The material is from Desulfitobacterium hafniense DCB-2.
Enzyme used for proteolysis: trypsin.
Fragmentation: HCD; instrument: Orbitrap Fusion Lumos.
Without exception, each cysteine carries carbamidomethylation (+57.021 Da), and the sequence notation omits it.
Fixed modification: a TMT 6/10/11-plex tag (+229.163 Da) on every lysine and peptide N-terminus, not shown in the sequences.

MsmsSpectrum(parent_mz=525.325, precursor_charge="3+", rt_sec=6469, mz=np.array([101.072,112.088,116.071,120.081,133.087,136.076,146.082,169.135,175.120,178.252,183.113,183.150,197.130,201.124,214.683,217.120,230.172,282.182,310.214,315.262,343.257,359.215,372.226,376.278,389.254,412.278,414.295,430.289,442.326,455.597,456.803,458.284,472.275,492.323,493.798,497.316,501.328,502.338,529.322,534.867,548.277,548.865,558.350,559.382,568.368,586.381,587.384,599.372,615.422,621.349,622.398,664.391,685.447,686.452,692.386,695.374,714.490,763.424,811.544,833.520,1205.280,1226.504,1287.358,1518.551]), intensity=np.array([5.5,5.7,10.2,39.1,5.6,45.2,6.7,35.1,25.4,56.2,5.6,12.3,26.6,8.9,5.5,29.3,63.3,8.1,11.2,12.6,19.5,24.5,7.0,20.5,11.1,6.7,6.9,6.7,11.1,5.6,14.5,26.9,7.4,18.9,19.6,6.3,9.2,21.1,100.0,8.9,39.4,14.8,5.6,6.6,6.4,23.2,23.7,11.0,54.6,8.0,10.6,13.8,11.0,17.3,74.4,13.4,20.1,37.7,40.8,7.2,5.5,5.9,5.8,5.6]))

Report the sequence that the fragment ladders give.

Precursor record: m/z 525.325 | charge 3+ | neutral mass 1572.953 Da.

y-ion ladder, read starting at the C-terminus, from H2O plus a proton (19.018):
y1 175.120: +156.102 = R
y3 389.254: +214.134 = a gap that could be L/I + T
y4 502.338: +113.084 = L/I
y5 615.422: +113.084 = L/I
y6 714.490: +99.068 = V
y7 811.544: +97.054 = P
Difference between MH+ and the last y ion: 762.42 = a gap of unknown composition

Stepping through the b ions from the N-terminus, beginning from a proton (1.007):
b1 359.215: +358.208 = E with the terminal +229.16
b2 458.284: +99.069 = V
b3 529.322: +71.038 = A
b4 692.386: +163.064 = Y
b5 763.424: +71.038 = A

Combined: EVAYAPVLL<214.134>R. These steps give only the mass of each gap. L is written for L/I.

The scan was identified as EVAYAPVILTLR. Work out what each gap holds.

- TL: calculated 214.132, observed 214.134
Total: 1572.944 Da calculated, 1572.953 Da from the precursor.

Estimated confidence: very strong, 99%
Marked peaks: {"y1": 175.120, "y3": 389.254, "y4": 502.338, "y5": 615.422, "y6": 714.490, "y7": 811.544, "b1": 359.215, "b2": 458.284, "b3": 529.322, "b4": 692.386, "b5": 763.424, "y3-NH3": 372.226, "y11-H2O^2+": 599.372, "a2": 430.289, "a3": 501.328, "a4": 664.391, "int PV-CO": 169.135, "int PV": 197.130, "int PVI": 310.214, "imm. R-NH3": 112.088, "imm. Y": 136.076, "tag ion": 230.172}